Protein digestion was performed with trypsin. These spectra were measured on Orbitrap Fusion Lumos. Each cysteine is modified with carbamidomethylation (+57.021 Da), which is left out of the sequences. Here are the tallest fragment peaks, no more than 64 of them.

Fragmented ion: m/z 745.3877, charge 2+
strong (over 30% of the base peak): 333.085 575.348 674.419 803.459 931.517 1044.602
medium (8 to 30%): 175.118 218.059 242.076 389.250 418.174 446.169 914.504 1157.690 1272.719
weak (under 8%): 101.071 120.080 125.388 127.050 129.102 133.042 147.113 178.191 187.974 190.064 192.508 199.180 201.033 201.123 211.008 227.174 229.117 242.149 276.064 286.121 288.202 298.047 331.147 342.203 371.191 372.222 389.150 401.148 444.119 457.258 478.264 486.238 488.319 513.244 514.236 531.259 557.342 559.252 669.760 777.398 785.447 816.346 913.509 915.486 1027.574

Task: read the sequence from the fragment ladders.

With a charge of 2+, the precursor at m/z 745.3877 amounts to 1488.761 Da as a neutral molecule.

The y-ion series, read from the C-terminus, with a start of 19.018 (water plus a proton):
y1 175.118: +156.100 = R
y2 288.202: +113.084 = L/I
y3 389.250: +101.048 = T
y4 488.319: +99.069 = V
y5 575.348: +87.029 = S
y6 674.419: +99.071 = V
y7 803.459: +129.040 = E
y8 931.517: +128.058 = Q
y9 1044.602: +113.085 = L/I
y10 1157.690: +113.088 = L/I
y11 1272.719: +115.029 = D
Taking the last y ion from MH+ leaves 217.05 = perhaps C(+57.02) + G (order unknown)

Stepping through the b ions from the N-terminus, beginning from a proton (1.007):
b2 218.059: +217.052 = perhaps C(+57.02) + G (order unknown)
b3 333.085: +115.026 = D
b4 446.169: +113.084 = L/I
b5 559.252: +113.083 = L/I
b7 816.346: +257.094 = perhaps C(+57.02) + P, or E + Q (order unknown)

The steps fix {217.052}DLLQEVSVTLR, where a mass stands for residues that they leave open. L is written for L/I.

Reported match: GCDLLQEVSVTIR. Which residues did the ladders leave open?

The gap of 217.052 is GC(+57.02), calculated 217.052.
The whole peptide comes to 1488.761 Da, against 1488.761 measured.

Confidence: almost certain, 99%
Peak annotations: y(1) (175.118); y(2) (288.202); y(3) (389.250); y(4) (488.319); y(5) (575.348); y(6) (674.419); y(7) (803.459); y(8) (931.517); y(9) (1044.602); y(10) (1157.690); y(11) (1272.719); b(2) (218.059); b(3) (333.085); b(4) (446.169); b(5) (559.252); b(7) (816.346); y(3)-NH3 (372.222); y(5)-H2O (557.342); y(7)-H2O (785.447); y(8)-H2O (913.509); y(8)-H2O^2+ (457.258); y(9)-NH3 (1027.574); a(2) (190.064); a(4) (418.174); a(5) (531.259); LL-CO internal (199.180); VT internal (201.123); LL internal (227.174); DL internal (229.117); LQ internal (242.149); CD internal (276.064); DLL internal (342.203); LQE internal (371.191); CDL internal (389.150); imm. Q (101.071); imm. C(cam) (133.042)